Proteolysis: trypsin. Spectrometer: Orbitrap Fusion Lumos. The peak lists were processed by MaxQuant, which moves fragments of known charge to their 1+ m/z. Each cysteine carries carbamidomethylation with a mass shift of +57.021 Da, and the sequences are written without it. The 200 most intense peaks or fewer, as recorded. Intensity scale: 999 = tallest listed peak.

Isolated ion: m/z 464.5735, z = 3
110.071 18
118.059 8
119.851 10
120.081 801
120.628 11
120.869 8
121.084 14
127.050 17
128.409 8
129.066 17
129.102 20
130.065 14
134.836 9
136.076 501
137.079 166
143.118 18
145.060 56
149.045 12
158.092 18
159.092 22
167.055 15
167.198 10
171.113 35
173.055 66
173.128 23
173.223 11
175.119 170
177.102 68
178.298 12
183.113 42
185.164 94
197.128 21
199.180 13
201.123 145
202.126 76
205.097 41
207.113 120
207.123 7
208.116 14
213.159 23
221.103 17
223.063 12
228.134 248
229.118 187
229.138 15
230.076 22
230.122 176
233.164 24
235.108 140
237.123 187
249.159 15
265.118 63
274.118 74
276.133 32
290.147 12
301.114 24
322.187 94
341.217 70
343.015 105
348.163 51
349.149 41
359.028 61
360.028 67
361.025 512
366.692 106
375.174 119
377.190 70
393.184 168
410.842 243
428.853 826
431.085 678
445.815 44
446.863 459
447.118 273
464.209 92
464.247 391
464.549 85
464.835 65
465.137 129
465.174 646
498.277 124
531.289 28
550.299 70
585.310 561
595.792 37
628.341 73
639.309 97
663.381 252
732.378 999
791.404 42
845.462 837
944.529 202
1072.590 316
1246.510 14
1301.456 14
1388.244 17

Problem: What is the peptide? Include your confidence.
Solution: DGFGAVLFSSHVR
Match probability: 99%

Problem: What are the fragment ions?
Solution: 110.071 = Imm-H, 120.081 = Imm-F, 121.084 = Imm-F+i, 145.060 = a2, 158.092 = y1-NH3, 173.055 = b2, 175.119 = y1, 228.134 = internal-GAV, 229.138 = internal-GAV+i, 276.133 = internal-FGA, 341.217 = internal-GAVL, 366.692 = y6(2+), 498.277 = y4, 585.310 = y5, 732.378 = y6, 845.462 = y7, 944.529 = y8, 1072.590 = y10